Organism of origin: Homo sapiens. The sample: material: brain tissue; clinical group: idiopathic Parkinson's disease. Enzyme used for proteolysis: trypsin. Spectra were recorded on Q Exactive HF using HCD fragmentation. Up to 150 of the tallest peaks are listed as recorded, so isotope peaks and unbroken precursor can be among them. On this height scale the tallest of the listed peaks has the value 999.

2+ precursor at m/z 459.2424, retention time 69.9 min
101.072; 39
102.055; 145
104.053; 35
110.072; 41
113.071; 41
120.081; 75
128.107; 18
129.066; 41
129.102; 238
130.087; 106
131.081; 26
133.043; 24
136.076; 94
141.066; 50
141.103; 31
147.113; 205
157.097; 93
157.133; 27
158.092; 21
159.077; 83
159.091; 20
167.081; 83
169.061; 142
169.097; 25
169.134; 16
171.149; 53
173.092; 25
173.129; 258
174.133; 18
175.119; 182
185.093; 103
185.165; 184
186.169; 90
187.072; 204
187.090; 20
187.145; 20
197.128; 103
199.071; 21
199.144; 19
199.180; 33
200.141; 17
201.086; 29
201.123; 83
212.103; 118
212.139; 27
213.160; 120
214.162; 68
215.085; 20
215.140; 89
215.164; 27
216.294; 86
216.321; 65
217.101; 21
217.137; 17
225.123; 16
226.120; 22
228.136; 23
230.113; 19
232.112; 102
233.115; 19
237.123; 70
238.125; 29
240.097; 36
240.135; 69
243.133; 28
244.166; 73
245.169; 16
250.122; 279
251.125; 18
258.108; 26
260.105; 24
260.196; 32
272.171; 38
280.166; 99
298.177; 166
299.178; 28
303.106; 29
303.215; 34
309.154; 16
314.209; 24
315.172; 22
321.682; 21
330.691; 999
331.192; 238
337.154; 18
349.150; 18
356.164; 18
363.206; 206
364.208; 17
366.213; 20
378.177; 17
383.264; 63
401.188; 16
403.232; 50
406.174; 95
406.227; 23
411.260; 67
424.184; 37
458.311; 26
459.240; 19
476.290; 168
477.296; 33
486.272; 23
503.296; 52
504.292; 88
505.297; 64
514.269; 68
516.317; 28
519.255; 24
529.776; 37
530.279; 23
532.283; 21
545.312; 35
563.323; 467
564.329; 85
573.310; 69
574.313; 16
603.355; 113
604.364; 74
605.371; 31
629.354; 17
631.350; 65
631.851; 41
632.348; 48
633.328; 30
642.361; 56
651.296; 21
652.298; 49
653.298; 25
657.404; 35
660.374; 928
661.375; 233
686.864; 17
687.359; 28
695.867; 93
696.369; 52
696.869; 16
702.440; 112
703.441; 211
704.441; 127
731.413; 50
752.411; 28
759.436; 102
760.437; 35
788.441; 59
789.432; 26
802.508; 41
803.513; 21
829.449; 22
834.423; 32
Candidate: EGAPSLLCK (near certain)
Formula: C39H68N10O13S
Theoretical neutral mass: 916.4688 Da
Mass error: +1.6 ppm
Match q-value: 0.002
Measured neutral mass: 916.470 Da
Matched peaks:
101.072,internal GA-CO
102.055,a1
129.066,internal GA
129.102,y1-H2O
130.087,y1-NH3
141.103,internal AP-CO
147.113,y1
157.097,internal PS-CO
159.077,a2
167.081,internal PS-H2O
169.061,b2-H2O
169.097,internal AP
173.129,internal SL-CO
174.133,internal SL-CO M+1
185.093,internal PS
187.072,b2
201.123,internal SL
217.101,internal LC
226.120,internal GAP
230.113,a3
232.112,y2-H2O
233.115,y2-H2O M+1
240.097,b3-H2O
250.122,y2
251.125,y2 M+1
258.108,b3
280.166,internal PSL-H2O
298.177,internal PSL
299.178,internal PSL M+1
314.209,internal SLL
330.691,y6^2
331.192,y6^2 M+1
337.154,b4-H2O
363.206,y3
364.208,y3 M+1
366.213,y7^2
411.260,internal PSLL
424.184,b5-H2O
459.240,prec^2
476.290,y4
477.296,y4 M+1
514.269,internal PSLLC
545.312,y5-H2O
563.323,y5
564.329,y5 M+1
642.361,y6-H2O
660.374,y6
661.375,y6 M+1
731.413,y7
788.441,y8